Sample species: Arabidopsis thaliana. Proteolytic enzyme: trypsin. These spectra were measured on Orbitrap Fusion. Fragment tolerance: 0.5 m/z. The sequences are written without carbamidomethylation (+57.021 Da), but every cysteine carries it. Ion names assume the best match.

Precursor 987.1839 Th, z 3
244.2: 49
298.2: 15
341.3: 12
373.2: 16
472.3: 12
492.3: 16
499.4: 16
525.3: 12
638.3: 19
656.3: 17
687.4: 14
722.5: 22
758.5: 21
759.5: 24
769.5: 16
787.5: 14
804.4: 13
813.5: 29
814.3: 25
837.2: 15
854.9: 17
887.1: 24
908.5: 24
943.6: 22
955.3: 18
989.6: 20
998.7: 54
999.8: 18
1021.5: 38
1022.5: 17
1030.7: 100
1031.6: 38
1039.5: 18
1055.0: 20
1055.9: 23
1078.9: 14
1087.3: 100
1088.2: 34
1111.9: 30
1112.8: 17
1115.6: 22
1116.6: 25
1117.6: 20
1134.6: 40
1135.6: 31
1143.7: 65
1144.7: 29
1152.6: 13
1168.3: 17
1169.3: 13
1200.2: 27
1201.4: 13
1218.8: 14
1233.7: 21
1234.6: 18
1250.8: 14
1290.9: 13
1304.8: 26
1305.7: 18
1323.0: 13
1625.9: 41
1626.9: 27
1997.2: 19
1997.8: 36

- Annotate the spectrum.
  244.2 (y2); 298.2 (b3-H2O); 373.2 (b4); 492.3 (y4); 656.3 (b7-H2O); 687.4 (y19^3); 722.5 (y6); 759.5 (a8); 769.5 (b8-H2O); 787.5 (b8); 804.4 (y15-H2O^2); 813.5 (y15^2); 854.9 (b17-H2O^2); 887.1 (y16^2); 908.5 (y8); 943.6 (y17^2); 1021.5 (y9); 1022.5 (y9 M+1); 1030.7 (y19^2); 1087.3 (y20^2); 1116.6 (y10-H2O); 1134.6 (y10); 1135.6 (y10 M+1); 1143.7 (y21^2); 1200.2 (y22^2); 1233.7 (y11); 1250.8 (y23^2); 1304.8 (y12); 1305.7 (y12 M+1); 1323.0 (y25^2); 1625.9 (y15); 1626.9 (y15 M+1)

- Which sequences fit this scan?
  DSIGSTLLLSSLM(+15.99)PSHAVIIADETFTPK
Confidence: 99%
Alternatives: none close

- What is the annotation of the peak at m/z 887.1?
  Assignment for m/z 887.1: y16^2, i.e. the last 16 residues (MPSHAVIIADETFTPK), charge 2+.